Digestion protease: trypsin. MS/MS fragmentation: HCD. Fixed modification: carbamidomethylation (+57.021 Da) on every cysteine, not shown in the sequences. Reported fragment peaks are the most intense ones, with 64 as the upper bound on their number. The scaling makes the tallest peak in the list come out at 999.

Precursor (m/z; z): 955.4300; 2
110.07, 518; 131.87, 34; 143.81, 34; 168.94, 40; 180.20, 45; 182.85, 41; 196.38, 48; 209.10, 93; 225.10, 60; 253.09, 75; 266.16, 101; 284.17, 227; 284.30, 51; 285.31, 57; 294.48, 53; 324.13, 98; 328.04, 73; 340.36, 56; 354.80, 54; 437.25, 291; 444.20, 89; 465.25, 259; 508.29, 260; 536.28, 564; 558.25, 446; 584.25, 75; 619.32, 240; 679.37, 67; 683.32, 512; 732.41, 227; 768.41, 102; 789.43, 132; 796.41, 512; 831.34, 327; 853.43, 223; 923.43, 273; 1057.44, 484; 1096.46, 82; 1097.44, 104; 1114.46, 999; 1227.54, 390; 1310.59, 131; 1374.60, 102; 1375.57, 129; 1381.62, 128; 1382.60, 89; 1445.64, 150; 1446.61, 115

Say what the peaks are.
y2 (284.17), y3 (444.20), y4 (558.25), y7 (831.34), y9 (1057.44), y10 (1114.46), y11 (1227.54), y12 (1374.60), y13 (1445.64), b4 (465.25), b5 (536.28), b6 (683.32), b7 (796.41), b8 (853.43), y2-H2O (266.16), y10-H2O (1096.46), y10-NH3 (1097.44), y12-CH4SO (1310.59), y13-CH4SO (1381.62), b6-CH4SO (619.32), b7-CH4SO (732.41), b8-CH4SO (789.43), a4 (437.25), a5 (508.29), a7 (768.41), precursor-CH4SO++ (923.43), internal HA (209.10), internal DH-CO (225.10), internal DH (253.09), internal DHA (324.13), imm. H (110.07)

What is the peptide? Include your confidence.
VLDHAM[Oxidation]IGPEGTDNCHK - 99%

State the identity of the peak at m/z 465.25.
m/z 465.25 represents b4, namely the first 4 residues (VLDH), charge 1+.

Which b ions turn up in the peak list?
b4, b5, b6, b7 and b8.

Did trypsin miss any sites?
Missed cleavages: none.

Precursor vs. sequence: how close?
By calculation the m/z is 955.4302, which means an error of -0.2 ppm.